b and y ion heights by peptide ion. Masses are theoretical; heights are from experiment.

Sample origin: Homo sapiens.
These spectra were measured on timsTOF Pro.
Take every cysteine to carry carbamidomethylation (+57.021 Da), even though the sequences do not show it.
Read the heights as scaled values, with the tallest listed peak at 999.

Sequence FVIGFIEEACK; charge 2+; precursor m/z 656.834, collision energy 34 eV
307.143(575) y2
360.228(575) b3
378.181(492) y3
417.250(197) b4
507.223(659) y4
564.318(999) b5
636.266(333) y5
749.350(182) y6
896.418(159) y7
953.440(538) y8
1066.524(394) y9

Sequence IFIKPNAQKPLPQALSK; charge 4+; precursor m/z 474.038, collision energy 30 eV
234.145(217) y2
261.160(153) b2
322.192(310) y6 2+
347.229(540) y3
374.244(136) b3
418.266(234) y4
427.261(302) y8 2+
546.325(302) y5
569.343(442) b10 2+
643.377(999) y6
647.878(255) y12 2+
696.404(463) y13 2+
738.440(170) b13 2+
756.461(400) y7
760.451(446) y14 2+
784.472(217) b7
853.514(395) y8
981.609(123) y9
1391.801(191) y13

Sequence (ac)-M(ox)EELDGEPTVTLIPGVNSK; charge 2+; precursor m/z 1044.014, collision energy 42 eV
319.096(272) b2
348.188(147) y3
447.256(108) y4
448.138(144) b3
504.278(154) y5
561.222(400) b4
601.330(999) y6
676.249(422) b5
714.414(160) y7
733.271(69) b6
862.313(151) b7
928.546(128) y9
1027.615(92) y10
1225.715(151) y12
1411.779(69) y14